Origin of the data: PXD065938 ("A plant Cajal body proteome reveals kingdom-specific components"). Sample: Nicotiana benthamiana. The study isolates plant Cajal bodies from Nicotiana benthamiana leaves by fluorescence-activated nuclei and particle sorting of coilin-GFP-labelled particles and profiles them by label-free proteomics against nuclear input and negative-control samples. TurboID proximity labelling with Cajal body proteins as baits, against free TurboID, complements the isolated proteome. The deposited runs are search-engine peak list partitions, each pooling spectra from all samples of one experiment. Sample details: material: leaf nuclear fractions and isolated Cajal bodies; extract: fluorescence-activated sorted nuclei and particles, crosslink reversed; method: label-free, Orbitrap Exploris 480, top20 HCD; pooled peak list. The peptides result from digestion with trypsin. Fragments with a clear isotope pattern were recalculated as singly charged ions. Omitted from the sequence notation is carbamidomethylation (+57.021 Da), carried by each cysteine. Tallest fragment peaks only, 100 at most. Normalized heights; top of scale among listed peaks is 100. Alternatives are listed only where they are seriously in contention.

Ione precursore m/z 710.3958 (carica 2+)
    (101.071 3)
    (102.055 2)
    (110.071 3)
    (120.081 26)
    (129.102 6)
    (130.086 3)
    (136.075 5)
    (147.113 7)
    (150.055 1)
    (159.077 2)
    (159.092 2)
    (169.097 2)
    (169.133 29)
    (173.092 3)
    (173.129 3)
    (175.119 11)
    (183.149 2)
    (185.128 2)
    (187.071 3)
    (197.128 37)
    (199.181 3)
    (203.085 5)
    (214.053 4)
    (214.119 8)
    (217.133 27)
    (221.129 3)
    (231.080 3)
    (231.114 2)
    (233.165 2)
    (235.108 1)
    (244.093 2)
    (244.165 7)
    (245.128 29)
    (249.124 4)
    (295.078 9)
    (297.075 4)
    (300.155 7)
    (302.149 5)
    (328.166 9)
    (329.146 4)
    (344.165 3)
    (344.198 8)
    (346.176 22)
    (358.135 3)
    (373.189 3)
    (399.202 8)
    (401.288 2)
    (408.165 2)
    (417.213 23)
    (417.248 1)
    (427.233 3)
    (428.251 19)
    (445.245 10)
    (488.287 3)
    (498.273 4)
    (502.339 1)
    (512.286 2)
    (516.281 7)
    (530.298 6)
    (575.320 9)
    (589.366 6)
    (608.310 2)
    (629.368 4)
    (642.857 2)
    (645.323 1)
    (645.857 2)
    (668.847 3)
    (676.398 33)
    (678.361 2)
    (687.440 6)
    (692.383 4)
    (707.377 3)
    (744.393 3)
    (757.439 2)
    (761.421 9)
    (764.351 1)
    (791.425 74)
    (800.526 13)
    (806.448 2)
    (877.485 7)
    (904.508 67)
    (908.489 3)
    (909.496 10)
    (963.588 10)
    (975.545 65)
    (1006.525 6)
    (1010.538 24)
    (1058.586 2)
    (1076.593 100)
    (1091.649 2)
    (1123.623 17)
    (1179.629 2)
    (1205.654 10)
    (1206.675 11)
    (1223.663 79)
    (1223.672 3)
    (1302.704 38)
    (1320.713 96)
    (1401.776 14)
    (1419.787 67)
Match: VPFTAIDSSTLLR
Confidence in the match: secure, 99%
PTMs: none | Formula: C64H106N16O20 | Monoisotopic mass: 1418.7769 Da | Precursor mass error: +0.1 ppm | Matched intensity: 75% | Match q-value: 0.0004 | Neutral mass: 1418.777 Da
Fragment ions: [(175.119, "y1"), (401.288, "y3"), (502.339, "y4"), (589.366, "y5"), (676.398, "y6"), (791.425, "y7"), (904.508, "y8"), (975.545, "y9"), (1076.593, "y10"), (1223.663, "y11"), (1320.713, "y12"), (197.128, "b2"), (344.198, "b3"), (445.245, "b4"), (516.281, "b5"), (629.368, "b6"), (744.393, "b7"), (1058.586, "y10-H2O"), (1205.654, "y11-H2O"), (1302.704, "y12-H2O"), (427.233, "b4-H2O"), (498.273, "b5-H2O"), (169.133, "a2"), (417.248, "a4"), (488.287, "a5"), (1419.787, "parent"), (173.092, "internal-TA"), (185.128, "internal-AI"), (217.133, "internal-PF-CO"), (221.129, "internal-FT-CO"), (231.114, "internal-FT-H2O"), (245.128, "internal-PF"), (249.124, "internal-FT"), (300.155, "internal-AID"), (328.166, "internal-PFT-H2O"), (346.176, "internal-PFT"), (417.213, "internal-PFTA"), (530.298, "internal-PFTAI"), (645.323, "internal-PFTAID"), (120.081, "immonium F")]